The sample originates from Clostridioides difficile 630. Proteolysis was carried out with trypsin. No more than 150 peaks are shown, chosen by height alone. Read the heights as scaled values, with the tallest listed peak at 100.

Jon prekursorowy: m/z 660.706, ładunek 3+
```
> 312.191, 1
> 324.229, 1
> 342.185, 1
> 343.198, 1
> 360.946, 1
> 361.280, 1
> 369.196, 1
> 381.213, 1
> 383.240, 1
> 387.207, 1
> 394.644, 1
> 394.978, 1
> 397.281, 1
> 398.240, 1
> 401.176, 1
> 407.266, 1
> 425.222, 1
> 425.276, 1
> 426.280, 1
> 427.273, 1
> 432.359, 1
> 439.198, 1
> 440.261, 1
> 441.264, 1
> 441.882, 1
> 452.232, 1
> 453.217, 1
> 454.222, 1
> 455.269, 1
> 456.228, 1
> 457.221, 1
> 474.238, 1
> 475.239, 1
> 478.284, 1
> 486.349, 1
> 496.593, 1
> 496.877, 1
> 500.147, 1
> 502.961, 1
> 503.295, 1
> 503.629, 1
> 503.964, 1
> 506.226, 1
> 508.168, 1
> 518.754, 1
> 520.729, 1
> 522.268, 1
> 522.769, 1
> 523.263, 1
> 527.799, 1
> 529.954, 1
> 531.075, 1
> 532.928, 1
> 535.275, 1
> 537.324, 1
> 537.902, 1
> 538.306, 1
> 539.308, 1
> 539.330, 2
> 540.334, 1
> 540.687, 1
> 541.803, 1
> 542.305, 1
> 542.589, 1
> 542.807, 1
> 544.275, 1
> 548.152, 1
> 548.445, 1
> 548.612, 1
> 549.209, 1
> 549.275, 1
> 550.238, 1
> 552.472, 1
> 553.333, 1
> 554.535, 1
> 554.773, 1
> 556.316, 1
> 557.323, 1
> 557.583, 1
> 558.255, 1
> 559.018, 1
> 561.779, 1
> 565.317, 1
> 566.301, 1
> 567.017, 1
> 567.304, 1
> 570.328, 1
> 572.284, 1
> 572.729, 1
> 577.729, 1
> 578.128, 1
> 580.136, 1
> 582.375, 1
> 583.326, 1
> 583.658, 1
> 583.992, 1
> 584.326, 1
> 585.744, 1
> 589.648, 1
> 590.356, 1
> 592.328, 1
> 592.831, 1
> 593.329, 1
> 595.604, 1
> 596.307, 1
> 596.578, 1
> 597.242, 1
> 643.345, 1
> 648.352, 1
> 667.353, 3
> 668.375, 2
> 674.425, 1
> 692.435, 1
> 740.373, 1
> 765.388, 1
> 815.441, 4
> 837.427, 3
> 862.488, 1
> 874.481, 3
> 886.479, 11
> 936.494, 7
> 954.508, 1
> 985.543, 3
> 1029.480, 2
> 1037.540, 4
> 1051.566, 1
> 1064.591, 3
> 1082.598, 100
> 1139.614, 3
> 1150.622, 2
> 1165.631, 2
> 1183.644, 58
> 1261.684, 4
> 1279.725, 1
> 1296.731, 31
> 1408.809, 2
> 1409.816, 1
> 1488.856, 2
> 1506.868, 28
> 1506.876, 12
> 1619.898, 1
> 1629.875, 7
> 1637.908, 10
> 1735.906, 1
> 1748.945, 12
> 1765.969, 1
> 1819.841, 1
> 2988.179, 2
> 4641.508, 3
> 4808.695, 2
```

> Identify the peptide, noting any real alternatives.
#1 TLQMPIITPVAFEVGHVK [99%]

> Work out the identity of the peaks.
312.191 (internal ITP) | 324.229 (internal PII) | 342.185 (internal MPI) | 343.198 (b3) | 383.240 (y3) | 425.276 (internal PIIT) | 426.280 (internal PIIT isotope) | 440.261 (y4) | 441.264 (y4 isotope) | 455.269 (internal MPII) | 456.228 (b4-H2O) | 474.238 (b4) | 475.239 (b4 isotope) | 539.330 (y5) | 540.334 (y5 isotope) | 541.803 (y10++) | 542.305 (y10++ isotope) | 542.807 (y10++ 2nd isotope) | 544.275 (internal PVAFE) | 583.326 (y11-H2O++) | 592.328 (y11++) | 592.831 (y11++ isotope) | 593.329 (y11++ 2nd isotope) | 643.345 (internal PVAFEV) | 667.353 (b6-NH3) | 668.375 (y6) | 815.441 (y7) | 874.481 (y16-H2O++) | 886.479 (y8) | 985.543 (y9) | 1064.591 (y10-H2O) | 1082.598 (y10) | 1165.631 (y11-H2O) | 1183.644 (y11) | 1296.731 (y12) | 1488.856 (y14-H2O) | 1506.868 (y14) | 1619.898 (y15-H2O) | 1637.908 (y15) | 1748.945 (y16-NH3) | 1765.969 (y16)

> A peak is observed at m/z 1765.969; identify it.
The signal at m/z 1765.969 is annotated y16: the last 16 residues (QMPIITPVAFEVGHVK), charge 1+.